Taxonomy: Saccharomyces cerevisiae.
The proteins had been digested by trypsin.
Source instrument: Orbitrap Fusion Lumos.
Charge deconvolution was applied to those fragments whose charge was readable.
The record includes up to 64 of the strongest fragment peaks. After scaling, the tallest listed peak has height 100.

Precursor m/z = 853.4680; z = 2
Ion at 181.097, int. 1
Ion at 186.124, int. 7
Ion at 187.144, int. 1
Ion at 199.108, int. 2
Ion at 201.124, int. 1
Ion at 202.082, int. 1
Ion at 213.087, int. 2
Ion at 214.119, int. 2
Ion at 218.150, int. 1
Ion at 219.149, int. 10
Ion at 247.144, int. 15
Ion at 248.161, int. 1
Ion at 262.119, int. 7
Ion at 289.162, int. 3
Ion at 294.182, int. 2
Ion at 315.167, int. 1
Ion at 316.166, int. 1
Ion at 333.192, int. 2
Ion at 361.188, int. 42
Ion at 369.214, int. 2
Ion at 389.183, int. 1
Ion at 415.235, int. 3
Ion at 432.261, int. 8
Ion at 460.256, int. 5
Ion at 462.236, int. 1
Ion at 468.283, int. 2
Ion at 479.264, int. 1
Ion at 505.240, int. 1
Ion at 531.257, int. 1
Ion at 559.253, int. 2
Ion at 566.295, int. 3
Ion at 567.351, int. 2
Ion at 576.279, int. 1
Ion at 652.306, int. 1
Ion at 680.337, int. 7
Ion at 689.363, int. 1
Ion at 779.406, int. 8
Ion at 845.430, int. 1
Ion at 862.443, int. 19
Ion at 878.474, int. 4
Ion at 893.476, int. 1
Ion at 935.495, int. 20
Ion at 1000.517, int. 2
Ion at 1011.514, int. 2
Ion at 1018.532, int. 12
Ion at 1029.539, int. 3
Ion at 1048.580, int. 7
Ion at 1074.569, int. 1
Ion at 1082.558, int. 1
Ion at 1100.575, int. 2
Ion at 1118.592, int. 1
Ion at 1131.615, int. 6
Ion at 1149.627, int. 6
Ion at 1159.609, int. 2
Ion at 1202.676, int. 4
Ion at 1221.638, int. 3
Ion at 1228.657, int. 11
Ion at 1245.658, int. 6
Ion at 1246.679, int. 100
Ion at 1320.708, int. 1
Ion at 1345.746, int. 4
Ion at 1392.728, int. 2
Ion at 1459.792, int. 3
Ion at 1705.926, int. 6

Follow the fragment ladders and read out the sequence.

The precursor m/z of 853.4680 at charge 2+ translates to a neutral mass of 1704.921 Da.

Series: y; read from: C-terminus; start: water plus a proton (19.018):
y2 218.150: +199.132 = a gap (could be A + K, in either order)
y4 479.264: +261.114 = a gap (could be F + N, in either order)
y5 566.295: +87.031 = S
y6 680.337: +114.042 = N
y7 779.406: +99.069 = V
y8 878.474: +99.068 = V
y9 935.495: +57.021 = G
y10 1048.580: +113.085 = L/I
y11 1149.627: +101.047 = T
y12 1246.679: +97.052 = P
y13 1345.746: +99.067 = V
y14 1459.792: +114.046 = N
End of the y ladder to MH+: 246.14 = a gap (could be F + V, in either order)

Stepping through the b ions from the N-terminus, beginning from a proton (1.007):
b2 247.144: +246.137 = a gap (could be F + V, in either order)
b3 361.188: +114.044 = N
b4 460.256: +99.068 = V

From these steps alone: [246.137]NVPTLGVVNS[261.114][199.132]. L is written for L/I.

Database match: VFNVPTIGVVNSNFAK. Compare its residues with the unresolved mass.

Gap 246.137 -> VF (246.137)
Gap 261.114 -> NF (261.111)
Gap 199.132 -> AK (199.132)
The peptide's calculated mass is 1704.920 Da.

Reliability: 99%
Ion assignments: 181.097 [PT-H2O internal] | 186.124 [NV-CO internal] | 199.108 [PT internal] | 201.124 [y2-NH3] | 202.082 [NS internal] | 214.119 [NV internal] | 218.150 [y2] | 219.149 [a2] | 247.144 [b2] | 262.119 [FN internal] | 333.192 [a3] | 361.188 [b3] | 369.214 [PTIG internal] | 432.261 [a4] | 460.256 [b4] | 462.236 [y4-NH3] | 468.283 [PTIGV internal] | 479.264 [y4] | 566.295 [y5] | 567.351 [PTIGVV internal] | 680.337 [y6] | 779.406 [y7] | 878.474 [y8] | 935.495 [y9] | 1048.580 [y10] | 1131.615 [y11-H2O] | 1149.627 [y11] | 1246.679 [y12] | 1345.746 [y13] | 1459.792 [y14] | 1705.926 [precursor]